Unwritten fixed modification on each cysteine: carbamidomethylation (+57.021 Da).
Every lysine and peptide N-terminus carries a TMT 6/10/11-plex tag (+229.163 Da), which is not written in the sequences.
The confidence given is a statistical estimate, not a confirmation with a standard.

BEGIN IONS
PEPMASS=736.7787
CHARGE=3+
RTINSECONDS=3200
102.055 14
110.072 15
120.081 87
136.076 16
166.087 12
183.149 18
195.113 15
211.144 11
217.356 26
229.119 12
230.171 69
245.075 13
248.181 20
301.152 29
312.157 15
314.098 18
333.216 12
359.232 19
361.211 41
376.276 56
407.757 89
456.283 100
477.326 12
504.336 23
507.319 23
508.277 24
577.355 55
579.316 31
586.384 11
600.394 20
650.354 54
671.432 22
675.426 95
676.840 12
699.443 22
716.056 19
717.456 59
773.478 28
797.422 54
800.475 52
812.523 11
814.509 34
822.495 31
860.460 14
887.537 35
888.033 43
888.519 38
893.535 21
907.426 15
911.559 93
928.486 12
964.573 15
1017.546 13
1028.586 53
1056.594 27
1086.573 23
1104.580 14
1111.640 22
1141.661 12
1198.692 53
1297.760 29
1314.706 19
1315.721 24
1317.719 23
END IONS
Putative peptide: LGSIAEIDLGVPPPIMK
Match probability: 0.99
Calculated mass: 2207.3005 Da
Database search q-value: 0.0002
Stretches of unproven order: L1-I4, I7-D8, P14-I15
Peaks accounted for: 456.283 y6^2, 911.559 y6, 407.757 y5^2, 230.171 whole tag, 717.456 y4, 376.276 y1, 1198.692 b10, 1028.586 b8, 800.475 b6, 814.509 y5, 1297.760 b11, 507.319 y2, 671.432 b5, 699.443 y4-H2O, 600.394 b4, 359.232 y4^2, 102.055 immonium E, 1141.661 b9
Another precursor seems to contribute: MFAAFPTTK (2+), giving 477.326 y2, 508.277 b2, 579.316 b3, 650.354 b4, 675.426 y4, 797.422 b5, 822.495 y5, 893.535 y6, 964.573 y7, 1111.640 y8

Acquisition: Sample organism: Rattus norvegicus. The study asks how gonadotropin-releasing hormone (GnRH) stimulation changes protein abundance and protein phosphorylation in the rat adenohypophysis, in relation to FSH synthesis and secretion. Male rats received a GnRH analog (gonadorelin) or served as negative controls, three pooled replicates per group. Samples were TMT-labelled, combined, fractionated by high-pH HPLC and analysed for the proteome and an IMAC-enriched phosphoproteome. Experimental condition: material: adenohypophysis; multiplexed conditions: negative control and GnRH (gonadorelin) treated. Protease used: trypsin. The spectra come from Q Exactive HF, and fragmentation was by HCD.